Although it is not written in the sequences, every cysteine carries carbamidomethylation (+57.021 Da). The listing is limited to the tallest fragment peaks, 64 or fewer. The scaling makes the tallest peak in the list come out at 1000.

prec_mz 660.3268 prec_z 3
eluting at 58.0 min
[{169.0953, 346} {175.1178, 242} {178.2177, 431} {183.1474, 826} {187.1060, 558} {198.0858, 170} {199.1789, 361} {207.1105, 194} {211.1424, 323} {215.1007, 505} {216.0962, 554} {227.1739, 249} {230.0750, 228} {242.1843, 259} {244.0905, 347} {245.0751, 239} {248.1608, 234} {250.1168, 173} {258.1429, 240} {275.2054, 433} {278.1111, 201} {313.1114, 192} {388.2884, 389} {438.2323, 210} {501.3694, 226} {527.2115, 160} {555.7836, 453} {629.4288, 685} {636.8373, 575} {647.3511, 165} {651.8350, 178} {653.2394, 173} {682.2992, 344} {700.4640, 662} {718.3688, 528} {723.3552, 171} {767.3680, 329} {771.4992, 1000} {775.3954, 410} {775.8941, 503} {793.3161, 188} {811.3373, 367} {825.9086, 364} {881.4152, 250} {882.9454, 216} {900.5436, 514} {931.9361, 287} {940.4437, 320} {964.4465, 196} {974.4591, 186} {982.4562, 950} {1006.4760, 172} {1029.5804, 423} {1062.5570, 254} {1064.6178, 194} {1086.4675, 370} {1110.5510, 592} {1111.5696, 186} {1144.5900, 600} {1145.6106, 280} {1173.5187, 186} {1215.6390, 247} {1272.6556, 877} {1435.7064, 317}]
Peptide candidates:
1) VDNTNYGADEEAAGALLKK: 99%
Chemical formula: C84H135N23O32; Theoretical neutral mass: 1977.9643 Da; Error: -2.9 ppm; Bonds covered: 16 of 18; Termini: one end was not made by the enzyme; Order not shown by the fragments: G14-A15
Assigned peaks: 275.2054 y2; 388.2884 y3; 501.3694 y4; 629.4288 y6; 700.4640 y7; 771.4992 y8; 900.5436 y9; 1029.5804 y10; 1144.5900 y11; 1215.6390 y12; 1272.6556 y13; 636.8373 y13++; 1435.7064 y14; 718.3688 y14++; 775.3954 y15++; 825.9086 y16++; 882.9454 y17++; 940.4437 y18++; 215.1007 b2; 931.9361 y18-NH3++; 527.2115 b5-NH3; 187.1060 a2; 198.0858 int NT-H2O; 199.1789 int LL-CO; 216.0962 int NT; 227.1739 int LL; 230.0750 int DN; 242.1843 int LK; 244.0905 int GAD; 245.0751 int DE; 250.1168 int NY-CO; 278.1111 int NY; 775.8941 y15++ isotope

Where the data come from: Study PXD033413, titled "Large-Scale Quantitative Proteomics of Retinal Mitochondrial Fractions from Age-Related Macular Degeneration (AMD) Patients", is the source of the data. The origin of the sample is Homo sapiens. Experimental condition: material: retinal pigment epithelium, organelle-enriched fraction; clinical group: early AMD (Minnesota Grading System stage 2). Enzyme: trypsin. Instrument of acquisition: Orbitrap Fusion Lumos.